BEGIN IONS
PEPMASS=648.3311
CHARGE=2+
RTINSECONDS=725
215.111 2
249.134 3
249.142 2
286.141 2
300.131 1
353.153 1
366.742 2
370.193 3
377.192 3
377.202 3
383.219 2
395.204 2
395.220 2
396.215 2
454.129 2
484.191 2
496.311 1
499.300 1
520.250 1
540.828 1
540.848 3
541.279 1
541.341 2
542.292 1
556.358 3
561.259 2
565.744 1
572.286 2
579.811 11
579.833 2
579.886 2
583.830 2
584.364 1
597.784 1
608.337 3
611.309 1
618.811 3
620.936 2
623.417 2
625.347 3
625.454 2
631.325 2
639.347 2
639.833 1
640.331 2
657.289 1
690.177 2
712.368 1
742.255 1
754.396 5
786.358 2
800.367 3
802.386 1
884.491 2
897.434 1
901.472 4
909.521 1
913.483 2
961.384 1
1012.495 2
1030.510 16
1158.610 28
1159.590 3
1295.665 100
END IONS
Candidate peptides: {"HKEFEEIHAR": "99%"}
Mods: none; Molecular formula: C57H86N18O17; Calculated mass: 1294.6418 Da; Matched intensity: 68%; Bonds covered: 7 of 9; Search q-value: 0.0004; Observed mass: 1294.648 Da; Residues the ladder does not order: H8-R10
Peak labels:
b(2)-NH3 249.134
b(3)-H2O 377.192
y(3) 383.219
b(3) 395.204
y(4) 496.311
y(9)²⁺ 579.811
y(5) 625.347
p-NH3²⁺ 639.833
y(6) 754.396
b(6) 800.367
y(7) 901.472
y(8)-H2O 1012.495
y(8) 1030.510
y(9) 1158.610
p 1295.665

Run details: Species sampled: Arabidopsis thaliana. The study seeks proteins that interact with the kinase BSK1 in Arabidopsis. Sample details: material: seedlings; time: 10 days; extract: anti-GFP immunoprecipitation. Digestion enzyme: trypsin. Run on timsTOF Pro, fragmented with CID.